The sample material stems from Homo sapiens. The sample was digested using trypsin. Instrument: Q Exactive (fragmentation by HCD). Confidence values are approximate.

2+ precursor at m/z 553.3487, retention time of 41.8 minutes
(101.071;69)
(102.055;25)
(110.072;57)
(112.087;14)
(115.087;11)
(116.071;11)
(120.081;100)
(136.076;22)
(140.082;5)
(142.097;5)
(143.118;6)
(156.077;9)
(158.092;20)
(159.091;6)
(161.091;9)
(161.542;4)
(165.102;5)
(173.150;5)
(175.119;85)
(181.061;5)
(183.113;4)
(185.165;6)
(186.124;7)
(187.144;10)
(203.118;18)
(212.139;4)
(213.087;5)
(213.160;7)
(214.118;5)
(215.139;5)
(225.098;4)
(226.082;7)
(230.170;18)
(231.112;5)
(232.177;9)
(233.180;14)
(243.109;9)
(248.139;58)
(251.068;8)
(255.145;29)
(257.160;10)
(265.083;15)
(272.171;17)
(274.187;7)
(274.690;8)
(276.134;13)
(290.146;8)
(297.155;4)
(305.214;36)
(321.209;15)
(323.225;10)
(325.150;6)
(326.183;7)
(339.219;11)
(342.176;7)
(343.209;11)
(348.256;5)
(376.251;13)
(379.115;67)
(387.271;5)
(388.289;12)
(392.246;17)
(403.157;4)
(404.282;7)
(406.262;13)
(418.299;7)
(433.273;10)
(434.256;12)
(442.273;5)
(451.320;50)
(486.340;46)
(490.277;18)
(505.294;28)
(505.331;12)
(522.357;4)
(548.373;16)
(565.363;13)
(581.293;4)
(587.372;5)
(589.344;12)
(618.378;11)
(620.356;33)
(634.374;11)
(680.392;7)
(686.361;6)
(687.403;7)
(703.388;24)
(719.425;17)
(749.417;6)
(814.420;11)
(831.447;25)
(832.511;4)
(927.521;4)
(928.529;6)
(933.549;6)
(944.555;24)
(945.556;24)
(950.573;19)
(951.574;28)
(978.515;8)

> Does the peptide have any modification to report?
Yes: a TMTpro tag on the N-terminus.

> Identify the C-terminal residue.
The residue is arginine (R).

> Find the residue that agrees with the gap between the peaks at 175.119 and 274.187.
The gap amounts to 99.068; the matching residue is valine (V) at residue mass 99.068.

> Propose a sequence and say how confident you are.
  [TMTpro]-TVDVIVR, 99%

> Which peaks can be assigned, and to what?
112.087 -> R-NH3 immonium, 158.092 -> y1-NH3+, 175.119 -> y1+, 257.160 -> y2-NH3+, 274.187 -> y2+, 305.214 -> intact tag, 387.271 -> y3+, 406.262 -> b1+, 486.340 -> y4+, 505.331 -> b2+, 620.356 -> b3+, 719.425 -> b4+, 832.511 -> b5+

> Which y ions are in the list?
y1, y2, y3 and y4.

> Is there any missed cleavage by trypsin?
Count: 0.

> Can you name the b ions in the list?
b1, b2, b3, b4 and b5.